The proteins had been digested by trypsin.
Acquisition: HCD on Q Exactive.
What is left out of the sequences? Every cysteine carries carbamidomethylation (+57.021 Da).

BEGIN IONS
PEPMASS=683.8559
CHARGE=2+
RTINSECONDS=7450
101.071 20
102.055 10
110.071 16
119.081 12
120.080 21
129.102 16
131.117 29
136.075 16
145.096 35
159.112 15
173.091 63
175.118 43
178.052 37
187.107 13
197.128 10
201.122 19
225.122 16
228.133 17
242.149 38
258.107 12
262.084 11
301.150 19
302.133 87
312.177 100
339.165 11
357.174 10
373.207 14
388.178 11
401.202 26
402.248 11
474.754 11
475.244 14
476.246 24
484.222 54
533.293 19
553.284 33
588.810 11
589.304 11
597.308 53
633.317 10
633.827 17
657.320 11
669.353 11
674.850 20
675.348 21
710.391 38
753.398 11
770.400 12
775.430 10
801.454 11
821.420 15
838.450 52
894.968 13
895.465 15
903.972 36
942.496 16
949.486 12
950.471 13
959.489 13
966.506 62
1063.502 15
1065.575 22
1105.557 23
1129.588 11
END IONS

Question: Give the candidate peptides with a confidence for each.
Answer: TAEVQQLLGDHR 99%

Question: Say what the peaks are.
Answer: y1 175.118; y2 312.177; y4 484.222; y5 597.308; y6 710.391; y7 838.450; y8 966.506; y9 1065.575; y9²⁺ 533.293; b2 173.091; b3 302.133; b4 401.202; b6 657.320; b7 770.400; y7-NH3 821.420; y8-NH3 949.486; y8-H2O²⁺ 474.754; y8-NH3²⁺ 475.244; y10-H2O²⁺ 588.810; y10-NH3²⁺ 589.304; a2 145.096; a4 373.207; p-H2O²⁺ 674.850; internal VQ 228.133; internal QL 242.149; internal EVQ-H2O 339.165; internal EVQ 357.174; imm. Q 101.071; imm. E 102.055; imm. H 110.071; p-H2O²⁺ iso1 675.348